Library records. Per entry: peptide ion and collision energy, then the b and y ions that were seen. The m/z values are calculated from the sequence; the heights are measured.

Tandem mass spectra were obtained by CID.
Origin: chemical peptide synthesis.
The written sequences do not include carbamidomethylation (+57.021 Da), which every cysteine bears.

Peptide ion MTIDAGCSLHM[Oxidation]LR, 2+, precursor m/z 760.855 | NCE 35
(233.095,4.0) [b2]
(288.203,11.0) [y2]
(346.180,1.0) [b3]
(435.238,27.0) [y3]
(461.206,20.0) [b4]
(466.726,4.0) [y7^2]
(495.236,7.0) [y8^2]
(530.755,62.0) [y9^2]
(532.244,9.0) [b5]
(543.739,2.0) [b10^2]
(572.297,64.0) [y4]
(588.268,44.0) [y10^2]
(589.265,6.0) [b6]
(617.257,1.0) [b11^2]
(644.810,67.0) [y11^2]
(685.381,22.0) [y5]
(695.334,24.0) [y12^2]
(749.296,4.0) [b7]
(772.413,33.0) [y6]
(836.328,4.0) [b8]
(932.444,30.0) [y7]
(949.412,5.0) [b9]
(989.466,100.0) [y8]
(1060.503,68.0) [y9]
(1086.471,33.0) [b10]
(1175.530,38.0) [y10]
(1233.506,15.0) [b11]
(1288.614,11.0) [y11]
(1346.590,18.0) [b12]
(1389.661,1.0) [y12]

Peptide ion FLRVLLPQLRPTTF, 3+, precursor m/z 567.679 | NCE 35
(166.086,3.0) [y1]
(267.134,3.0) [y2]
(367.713,1.0) [y6^2]
(371.752,8.0) [b6^2]
(417.261,1.0) [b3]
(420.279,6.0) [b7^2]
(465.234,15.0) [y4]
(480.269,100.0) [y8^2]
(484.308,33.0) [b8^2]
(516.329,2.0) [b4]
(536.811,15.0) [y9^2]
(540.850,16.0) [b9^2]
(618.901,30.0) [b10^2]
(621.336,10.0) [y5]
(629.413,7.0) [b5]
(642.887,1.0) [y11^2]
(667.427,2.0) [b11^2]
(717.951,11.0) [b12^2]
(720.938,3.0) [y12^2]
(734.420,11.0) [y6]
(742.497,46.0) [b6]
(768.475,79.0) [b13^2]
(862.478,3.0) [y7]
(959.531,7.0) [y8]
(967.609,2.0) [b8]

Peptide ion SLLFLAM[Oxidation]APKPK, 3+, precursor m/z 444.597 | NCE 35
(201.123,10.0) [b2]
(314.207,4.0) [b3]
(379.715,3.0) [y7^2]
(436.257,9.0) [y8^2]
(509.791,32.0) [y9^2]
(566.333,100.0) [y10^2]

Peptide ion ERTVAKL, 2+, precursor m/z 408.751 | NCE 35
(132.102,6.3) [y1]
(243.637,3.2) [b4^2]
(260.197,9.5) [y2]
(286.151,1.6) [b2]
(331.234,9.5) [y3]
(343.203,23.8) [b6^2]
(344.229,30.2) [y6^2]
(387.199,3.2) [b3]
(486.267,17.5) [b4]
(531.350,3.2) [y5]
(557.304,100.0) [b5]
(685.399,27.0) [b6]

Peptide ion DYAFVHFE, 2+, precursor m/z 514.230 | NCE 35
(148.060,4.0) [y1]
(279.098,40.0) [b2]
(295.129,50.0) [y2]
(339.666,1.0) [y5^2]
(350.135,33.0) [b3]
(375.184,1.0) [y6^2]
(432.188,20.0) [y3]
(440.703,13.0) [b7^2]
(456.716,2.0) [y7^2]
(497.203,24.0) [b4]
(531.256,44.0) [y4]
(596.271,10.0) [b5]
(678.325,54.0) [y5]
(733.330,32.0) [b6]
(749.362,100.0) [y6]
(880.399,29.0) [b7]

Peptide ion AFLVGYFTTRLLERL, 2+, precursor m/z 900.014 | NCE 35
(288.203,11.1) [y2]
(332.197,11.1) [b3]
(530.330,11.1) [y4]
(643.414,11.1) [y5]
(684.885,11.1) [y11^2]
(734.420,11.1) [y12^2]
(756.417,11.1) [b13^2]
(799.515,5.6) [y6]
(834.467,100.0) [b14^2]
(1156.615,11.1) [b10]
(1269.699,5.6) [b11]
(1382.783,11.1) [b12]
(1511.826,27.8) [b13]

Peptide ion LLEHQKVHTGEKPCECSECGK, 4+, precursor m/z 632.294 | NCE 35
(204.134,2.0) [y2]
(227.175,9.0) [b2]
(250.482,1.0) [b6^3]
(290.623,1.0) [y5^2]
(356.218,4.0) [b3]
(362.873,2.0) [b9^3]
(364.165,12.0) [y3]
(370.639,1.0) [y6^2]
(418.835,1.0) [y10^3]
(424.753,5.0) [b7^2]
(461.849,2.0) [y11^3]
(493.277,36.0) [b4]
(499.944,3.0) [b13^3]
(514.539,3.0) [y13^3]
(543.806,31.0) [b9^2]
(553.287,3.0) [b14^3]
(560.225,24.0) [y14^3]
(563.702,13.0) [y9^2]
(580.240,9.0) [y5]
(593.248,9.0) [y15^3]
(596.302,14.0) [b15^3]
(621.336,27.0) [b5]
(636.838,3.0) [b11^2]
(649.645,4.0) [b16^3]
(678.656,14.0) [b17^3]
(692.271,4.0) [y11^2]
(700.886,4.0) [b12^2]
(720.781,25.0) [y12^2]
(721.670,17.0) [b18^3]
(724.319,81.0) [y18^3]
(740.270,11.0) [y6]
(749.430,7.0) [b6]
(767.333,100.0) [y19^3]
(771.305,52.0) [y13^2]
(775.014,9.0) [b19^3]
(794.021,16.0) [b20^3]
(805.028,24.0) [y20^3]
(829.428,3.0) [b14^2]
(839.835,24.0) [y14^2]
(848.499,10.0) [b7]
(869.313,5.0) [y7]
(889.369,11.0) [y15^2]
(893.949,3.0) [b15^2]
(953.416,5.0) [y16^2]
(985.558,1.0) [b8]
(1017.480,5.0) [b17^2]
(1029.343,3.0) [y8]
(1082.001,2.0) [b18^2]
(1086.605,2.0) [b9]
(1126.396,13.0) [y9]

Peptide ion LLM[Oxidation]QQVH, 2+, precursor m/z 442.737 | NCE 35
(156.077,8.0) [y1]
(227.175,25.0) [b2]
(255.145,7.0) [y2]
(329.652,52.0) [y5^2]
(374.211,13.0) [b3]
(383.204,6.0) [y3]
(386.195,37.0) [y6^2]
(502.269,3.0) [b4]
(511.262,21.0) [y4]
(630.328,4.0) [b5]
(658.298,100.0) [y5]
(729.396,7.0) [b6]
(771.382,5.0) [y6]

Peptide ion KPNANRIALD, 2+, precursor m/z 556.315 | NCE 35
(226.155,19.0) [b2]
(247.129,10.0) [y2]
(294.179,2.0) [y5^2]
(318.166,2.0) [y3]
(340.198,2.0) [b3]
(341.193,11.0) [b6^2]
(397.735,6.0) [b7^2]
(411.235,6.0) [b4]
(431.250,3.0) [y4]
(433.254,25.0) [b8^2]
(443.741,3.0) [y8^2]
(489.796,100.0) [b9^2]
(492.267,70.0) [y9^2]
(525.278,59.0) [b5]
(587.351,4.0) [y5]
(681.379,6.0) [b6]
(701.394,11.0) [y6]
(772.431,17.0) [y7]
(794.463,4.0) [b7]
(865.500,4.0) [b8]
(886.474,31.0) [y8]
(978.584,2.0) [b9]
(983.527,58.0) [y9]

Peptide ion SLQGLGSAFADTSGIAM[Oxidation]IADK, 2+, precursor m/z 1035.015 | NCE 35
(333.177,8.8) [y3]
(386.203,5.9) [b4]
(446.261,14.7) [y4]
(499.287,8.8) [b5]
(511.763,2.9) [y10^2]
(556.309,2.9) [b6]
(569.276,5.9) [y11^2]
(593.296,23.5) [y5]
(604.795,5.9) [y12^2]
(643.341,8.8) [b7]
(664.333,52.9) [y6]
(678.329,14.7) [y13^2]
(714.378,20.6) [b8]
(757.364,5.9) [y15^2]
(777.417,20.6) [y7]
(834.439,41.2) [y8]
(842.417,5.9) [y17^2]
(861.446,20.6) [b9]
(870.927,17.7) [y18^2]
(921.471,32.3) [y9]
(932.484,20.6) [b10]
(934.957,29.4) [y19^2]
(991.499,8.8) [y20^2]
(1022.519,32.3) [y10]
(1047.510,5.9) [b11]
(1137.546,67.6) [y11]
(1148.558,23.5) [b12]
(1208.583,94.1) [y12]
(1235.590,20.6) [b13]
(1292.612,8.8) [b14]
(1355.651,100.0) [y13]
(1405.696,35.3) [b15]
(1426.688,38.2) [y14]
(1476.733,17.7) [b16]
(1513.720,26.5) [y15]
(1570.742,61.8) [y16]
(1623.768,14.7) [b17]
(1683.826,2.9) [y17]
(1736.852,17.7) [b18]
(1740.847,11.8) [y18]
(1807.890,14.7) [b19]
(1922.916,8.8) [b20]

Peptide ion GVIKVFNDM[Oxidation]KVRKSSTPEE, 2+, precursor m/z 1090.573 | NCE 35
(374.156,9.1) [y3]
(497.345,18.2) [b5]
(644.413,9.1) [b6]
(758.456,9.1) [b7]
(766.443,18.2) [b13^2]
(777.362,18.2) [y7]
(853.475,9.1) [b15^2]
(873.483,72.7) [b8]
(903.998,100.0) [b16^2]
(933.464,45.5) [y8]
(955.986,18.2) [y16^2]
(1012.528,9.1) [y17^2]
(1017.046,81.8) [b18^2]
(1032.532,27.3) [y9]
(1160.627,18.2) [y10]
(1247.682,9.1) [b11]
(1307.662,63.6) [y11]
(1403.783,9.1) [b12]
(1422.689,18.2) [y12]
(1531.878,9.1) [b13]
(1536.732,9.1) [y13]
(1683.801,27.3) [y14]
(1782.869,9.1) [y15]

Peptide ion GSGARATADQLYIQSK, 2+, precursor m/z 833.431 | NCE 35
(362.203,12.6) [y3]
(394.188,1.1) [b9^2]
(429.220,6.3) [b5]
(458.218,4.2) [b10^2]
(475.287,24.2) [y4]
(497.764,5.3) [y8^2]
(500.258,7.4) [b6]
(514.760,8.4) [b11^2]
(583.806,3.2) [y10^2]
(596.291,10.5) [b12^2]
(601.305,4.2) [b7]
(619.325,2.1) [y11^2]
(638.351,31.6) [y5]
(652.833,5.3) [b13^2]
(672.342,8.4) [b8]
(697.375,2.1) [y12^2]
(716.863,5.3) [b14^2]
(732.894,3.2) [y13^2]
(751.435,12.6) [y6]
(760.379,5.3) [b15^2]
(761.405,9.5) [y14^2]
(787.369,100.0) [b9]
(879.493,43.2) [y7]
(915.428,13.7) [b10]
(994.520,8.4) [y8]
(1028.512,50.5) [b11]
(1065.557,5.3) [y9]
(1166.605,7.4) [y10]
(1191.575,68.4) [b12]
(1237.642,10.5) [y11]
(1304.659,64.2) [b13]
(1432.718,34.7) [b14]
(1519.750,10.5) [b15]
(1521.802,1.1) [y14]